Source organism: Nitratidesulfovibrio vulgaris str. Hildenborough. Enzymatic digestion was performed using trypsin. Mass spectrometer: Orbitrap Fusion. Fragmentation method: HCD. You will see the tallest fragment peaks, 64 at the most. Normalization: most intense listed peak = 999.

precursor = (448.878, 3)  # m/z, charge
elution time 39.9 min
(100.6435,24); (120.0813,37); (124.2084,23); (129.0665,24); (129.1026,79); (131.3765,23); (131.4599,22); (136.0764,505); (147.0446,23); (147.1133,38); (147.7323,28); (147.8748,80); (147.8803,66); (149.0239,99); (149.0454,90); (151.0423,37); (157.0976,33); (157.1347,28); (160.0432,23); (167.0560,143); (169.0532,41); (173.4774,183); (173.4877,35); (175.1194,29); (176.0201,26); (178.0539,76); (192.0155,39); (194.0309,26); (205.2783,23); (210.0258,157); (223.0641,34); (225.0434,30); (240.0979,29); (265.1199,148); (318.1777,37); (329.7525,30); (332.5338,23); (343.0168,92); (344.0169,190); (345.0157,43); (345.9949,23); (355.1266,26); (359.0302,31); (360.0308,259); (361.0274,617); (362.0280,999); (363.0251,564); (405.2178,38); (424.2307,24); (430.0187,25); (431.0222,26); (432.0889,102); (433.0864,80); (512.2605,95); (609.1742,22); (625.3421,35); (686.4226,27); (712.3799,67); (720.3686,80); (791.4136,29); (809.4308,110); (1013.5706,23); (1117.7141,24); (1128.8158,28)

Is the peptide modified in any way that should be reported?
None.

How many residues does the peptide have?
The peptide has 12 residues.

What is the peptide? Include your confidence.
YEQDPSLGHGNK, almost certain, 99%

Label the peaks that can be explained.
y1-18 = 129.10, Imm-Y = 136.08, y1 = 147.11, a2 = 265.12, y3 = 318.18, y8(2+) = 405.22, y5 = 512.26, y6 = 625.34, y7 = 712.38, y8-18 = 791.41, y8 = 809.43

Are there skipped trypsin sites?
None were missed.